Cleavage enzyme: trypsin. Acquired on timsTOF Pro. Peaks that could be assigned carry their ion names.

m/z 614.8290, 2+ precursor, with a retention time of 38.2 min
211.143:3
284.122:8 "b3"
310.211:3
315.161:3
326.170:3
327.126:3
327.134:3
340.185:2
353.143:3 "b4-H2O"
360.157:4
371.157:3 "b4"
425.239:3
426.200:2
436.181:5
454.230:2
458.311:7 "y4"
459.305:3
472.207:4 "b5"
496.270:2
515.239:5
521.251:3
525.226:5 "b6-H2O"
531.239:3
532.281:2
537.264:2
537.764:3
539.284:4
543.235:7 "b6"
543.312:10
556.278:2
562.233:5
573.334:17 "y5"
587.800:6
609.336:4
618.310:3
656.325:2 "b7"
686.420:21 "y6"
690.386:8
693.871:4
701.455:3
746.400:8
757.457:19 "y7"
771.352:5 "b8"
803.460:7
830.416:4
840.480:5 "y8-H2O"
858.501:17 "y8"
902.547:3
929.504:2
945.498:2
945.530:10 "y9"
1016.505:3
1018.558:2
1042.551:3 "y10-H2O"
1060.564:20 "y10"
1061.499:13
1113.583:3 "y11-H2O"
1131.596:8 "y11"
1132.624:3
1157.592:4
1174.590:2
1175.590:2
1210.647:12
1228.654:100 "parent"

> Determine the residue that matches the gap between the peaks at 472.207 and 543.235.
A difference of 71.028 is observed; it matches alanine (A), residue mass 71.037.

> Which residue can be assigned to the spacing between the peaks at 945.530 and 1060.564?
gap=115.034; residue=aspartate (D); residue mass=115.027

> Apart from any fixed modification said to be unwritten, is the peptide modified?
No modification to report.

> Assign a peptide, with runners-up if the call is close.
PADSTALDLAVR (confidence 0.99)